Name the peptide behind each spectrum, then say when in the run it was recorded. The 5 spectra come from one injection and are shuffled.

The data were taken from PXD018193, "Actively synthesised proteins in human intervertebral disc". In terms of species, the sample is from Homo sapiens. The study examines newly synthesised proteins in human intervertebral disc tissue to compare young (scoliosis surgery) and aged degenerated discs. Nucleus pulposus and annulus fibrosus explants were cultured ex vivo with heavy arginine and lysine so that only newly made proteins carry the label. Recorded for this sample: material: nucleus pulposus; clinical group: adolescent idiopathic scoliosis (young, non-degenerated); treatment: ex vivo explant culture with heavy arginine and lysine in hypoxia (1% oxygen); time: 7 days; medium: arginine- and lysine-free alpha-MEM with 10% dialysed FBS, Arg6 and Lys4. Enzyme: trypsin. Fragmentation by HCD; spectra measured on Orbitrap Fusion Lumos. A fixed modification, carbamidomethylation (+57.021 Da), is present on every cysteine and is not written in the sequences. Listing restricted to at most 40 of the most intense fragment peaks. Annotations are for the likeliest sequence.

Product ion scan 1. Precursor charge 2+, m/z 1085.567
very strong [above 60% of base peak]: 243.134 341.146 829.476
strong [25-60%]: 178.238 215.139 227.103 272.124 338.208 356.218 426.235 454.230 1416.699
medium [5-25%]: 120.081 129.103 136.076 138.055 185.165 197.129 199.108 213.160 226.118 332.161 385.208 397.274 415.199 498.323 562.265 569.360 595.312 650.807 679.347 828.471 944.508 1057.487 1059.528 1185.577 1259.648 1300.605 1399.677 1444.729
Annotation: {"120.081": "Imm-F", "136.076": "Imm-Y", "185.165": "internal LV-28", "213.160": "internal LV", "215.139": "a2", "243.134": "b2", "272.124": "internal VGD", "332.161": "internal PYA", "338.208": "b3-18", "356.218": "b3", "385.208": "internal LVGD", "397.274": "y3", "498.323": "y4", "569.360": "y5", "679.347": "internal PYATFV", "829.476": "y7", "944.508": "y8", "1059.528": "y9", "1259.648": "y11", "1444.729": "y13"}
Rank 1: EILVGDVGQTVDDPYATFVK[Label:2H(4)] (confidence 99%)
tR = 116.8 min

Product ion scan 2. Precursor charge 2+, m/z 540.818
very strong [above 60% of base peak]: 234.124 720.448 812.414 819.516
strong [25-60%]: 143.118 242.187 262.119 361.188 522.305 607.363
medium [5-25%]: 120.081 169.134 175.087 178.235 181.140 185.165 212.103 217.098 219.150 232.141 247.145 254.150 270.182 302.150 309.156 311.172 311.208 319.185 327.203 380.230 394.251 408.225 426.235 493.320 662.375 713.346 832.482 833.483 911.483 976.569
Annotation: {"120.081": "Imm-F", "181.140": "y1", "219.150": "internal FV-28", "234.124": "a2", "247.145": "internal FV", "262.119": "b2", "327.203": "internal VIN", "361.188": "b3", "394.251": "y3", "493.320": "y4", "607.363": "y5", "720.448": "y6", "819.516": "y7"}
Rank 1: NFVINVVNR[Label:13C(6)] (confidence 99%)
tR = 57.6 min

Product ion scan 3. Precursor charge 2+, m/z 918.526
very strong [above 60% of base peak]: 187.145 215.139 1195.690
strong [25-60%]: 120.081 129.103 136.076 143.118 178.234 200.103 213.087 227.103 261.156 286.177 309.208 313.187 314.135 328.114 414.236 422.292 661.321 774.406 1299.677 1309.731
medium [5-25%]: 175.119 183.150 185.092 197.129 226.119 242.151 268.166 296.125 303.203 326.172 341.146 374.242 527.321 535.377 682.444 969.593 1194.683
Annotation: {"120.081": "Imm-F", "187.145": "a2", "197.129": "b2-18", "200.103": "internal AQ", "215.139": "b2", "227.103": "internal PE", "242.151": "internal QL", "268.166": "b3-18", "286.177": "b3", "296.125": "internal PES-18", "309.208": "y3", "313.187": "internal LAQ", "314.135": "internal PES", "341.146": "internal NPE", "374.242": "internal LFI", "414.236": "b4", "422.292": "y4", "527.321": "b5", "535.377": "y5", "661.321": "internal PESSLF", "682.444": "y6", "969.593": "y9", "1195.690": "y11", "1309.731": "y12"}
Rank 1: TLAQLNPESSLFIIASK[Label:2H(4)] (confidence 99%)
tR = 122.7 min

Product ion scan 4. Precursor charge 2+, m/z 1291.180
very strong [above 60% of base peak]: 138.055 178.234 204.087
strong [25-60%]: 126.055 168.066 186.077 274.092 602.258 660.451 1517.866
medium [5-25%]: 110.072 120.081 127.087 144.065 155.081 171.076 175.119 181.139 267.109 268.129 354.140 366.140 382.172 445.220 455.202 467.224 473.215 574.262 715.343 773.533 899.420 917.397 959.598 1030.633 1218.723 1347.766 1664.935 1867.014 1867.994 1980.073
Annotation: {"110.072": "Imm-H", "120.081": "Imm-F", "181.139": "y1", "354.140": "internal SHE", "445.220": "a4", "455.202": "b4-18", "467.224": "internal SHEL", "473.215": "b4", "574.262": "a5", "602.258": "b5", "660.451": "y6", "715.343": "b6", "773.533": "y7", "917.397": "b8", "959.598": "y9", "1030.633": "y10", "1218.723": "y12", "1347.766": "y13", "1517.866": "y15", "1664.935": "y16", "1867.014": "y18", "1980.073": "y19"}
Rank 1: TFSHELSDFGLESTAGEIPVVAIR[Label:13C(6)] (confidence 90%)
tR = 124.9 min

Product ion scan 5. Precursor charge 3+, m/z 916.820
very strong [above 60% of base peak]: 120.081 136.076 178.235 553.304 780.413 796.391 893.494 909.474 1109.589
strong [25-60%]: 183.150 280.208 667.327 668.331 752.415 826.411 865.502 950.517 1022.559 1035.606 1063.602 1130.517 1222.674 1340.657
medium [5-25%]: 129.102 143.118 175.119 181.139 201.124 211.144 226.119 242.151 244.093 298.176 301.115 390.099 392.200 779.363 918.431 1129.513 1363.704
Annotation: {"120.081": "Imm-F", "136.076": "Imm-Y", "181.139": "y1", "201.124": "internal LS", "242.151": "internal QL", "244.093": "internal QD", "280.208": "y2", "301.115": "internal QDG", "392.200": "b3", "553.304": "y5", "667.327": "b5", "668.331": "y6", "752.415": "a6", "779.363": "y7-17", "780.413": "b6", "796.391": "y7", "865.502": "a7", "893.494": "b7", "909.474": "y8", "950.517": "b8", "1022.559": "y9", "1035.606": "a9", "1063.602": "b9", "1109.589": "y10", "1222.674": "y11", "1363.704": "b12"}
Rank 1: R[Label:13C(6)]NDFQLIGIQDGYLSLLQDSGEVR[Label:13C(6)] (confidence 99%)
tR = 142.7 min